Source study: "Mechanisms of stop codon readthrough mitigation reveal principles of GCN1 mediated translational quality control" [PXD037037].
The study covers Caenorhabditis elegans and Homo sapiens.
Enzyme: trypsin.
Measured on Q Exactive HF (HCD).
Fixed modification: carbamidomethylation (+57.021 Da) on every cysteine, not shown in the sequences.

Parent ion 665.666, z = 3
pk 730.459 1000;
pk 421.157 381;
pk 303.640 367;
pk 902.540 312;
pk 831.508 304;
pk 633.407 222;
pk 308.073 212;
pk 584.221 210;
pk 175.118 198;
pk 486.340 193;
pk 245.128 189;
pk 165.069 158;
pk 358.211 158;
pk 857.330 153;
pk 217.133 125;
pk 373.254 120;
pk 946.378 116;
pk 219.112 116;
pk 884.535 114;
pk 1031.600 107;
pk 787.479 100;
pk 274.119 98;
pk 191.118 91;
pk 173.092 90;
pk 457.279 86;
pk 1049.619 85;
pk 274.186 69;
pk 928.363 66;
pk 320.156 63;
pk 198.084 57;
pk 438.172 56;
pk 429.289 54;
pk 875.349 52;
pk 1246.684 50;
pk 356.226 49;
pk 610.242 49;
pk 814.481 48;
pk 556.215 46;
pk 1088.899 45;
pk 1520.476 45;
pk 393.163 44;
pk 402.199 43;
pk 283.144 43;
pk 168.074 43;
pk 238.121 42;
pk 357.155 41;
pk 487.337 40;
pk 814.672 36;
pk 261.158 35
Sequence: M(+15.99)CLYFGSAFATPFLVVR
Confidence: very strong, 99%
Modified residues: oxidation on M1
Formula: C94H139N21O23S2
Calculated monoisotopic mass: 1993.9794 Da
Explained intensity: 79%
Cleavages seen: 13 of 16
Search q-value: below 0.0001
Measured neutral mass: 1993.976 Da
Order not shown by the fragments: M1-C2, F5-S7
Fragment matches:
* 173.092 = AT internal
* 175.118 = y_1
* 191.118 = AF-CO internal
* 217.133 = PF-CO internal
* 219.112 = AF internal
* 245.128 = PF internal
* 261.158 = FL internal
* 274.119 = CL internal
* 274.186 = y_2
* 308.073 = b_2
* 356.226 = y_3-NH3
* 358.211 = PFL internal
* 373.254 = y_3
* 393.163 = a_3
* 421.157 = b_3
* 457.279 = PFLV internal
* 486.340 = y_4
* 584.221 = b_4
* 633.407 = y_5
* 730.459 = y_6
* 814.481 = y_7-NH3
* 831.508 = y_7
* 857.330 = b_7-H2O
* 875.349 = b_7
* 884.535 = y_8-H2O
* 902.540 = y_8
* 928.363 = b_8-H2O
* 946.378 = b_8
* 1031.600 = y_9-H2O
* 1049.619 = y_9
* 1246.684 = y_12-H2O